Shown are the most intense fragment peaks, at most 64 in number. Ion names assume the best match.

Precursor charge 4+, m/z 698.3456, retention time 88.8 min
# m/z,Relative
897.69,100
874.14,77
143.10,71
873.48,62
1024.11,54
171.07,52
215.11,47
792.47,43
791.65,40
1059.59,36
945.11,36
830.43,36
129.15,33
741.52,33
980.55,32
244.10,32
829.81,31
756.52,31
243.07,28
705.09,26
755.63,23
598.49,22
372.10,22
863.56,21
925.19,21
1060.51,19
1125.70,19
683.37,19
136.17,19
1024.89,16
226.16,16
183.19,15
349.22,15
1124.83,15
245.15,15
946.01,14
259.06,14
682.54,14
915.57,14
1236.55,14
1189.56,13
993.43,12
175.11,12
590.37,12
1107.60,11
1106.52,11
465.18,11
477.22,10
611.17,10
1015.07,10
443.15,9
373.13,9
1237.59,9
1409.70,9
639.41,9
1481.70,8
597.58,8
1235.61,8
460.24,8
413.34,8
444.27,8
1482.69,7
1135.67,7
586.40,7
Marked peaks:
mz,ion
639.41,y5
915.57,y7 +EF
1481.70,y12
741.52,y12++
863.56,y14++ +ED
945.11,y15++ +Y
980.55,y16++ +A
1024.11,y17++ +S
683.37,y17+++
1059.59,y18++ +A
1189.56,y20++ +EM
874.14,y22+++ +IE
171.07,b2 +GL
413.34,b4 +IE
129.15,y1-H2O
243.07,y2-H2O
1015.07,y17-H2O++
143.10,a2
136.17,immonium Y
1482.69,y12 isotope
Shortlist:
1. GLIEEMASAYEDPKEVIEFYSKNK [0.90]
Error: +2.3 ppm
Share of listed intensity explained: 39%
Measured neutral mass: 2789.353 Da
Order not shown by the fragments: G1-L2, I3-E4, E5-M6, E11-D12, P13-I17, E18-F19, Y20-K24

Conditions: Proteolysis was carried out with trypsin. Acquisition details: instrument Orbitrap Fusion, fragmentation HCD. Fragment tolerance: 0.5 m/z.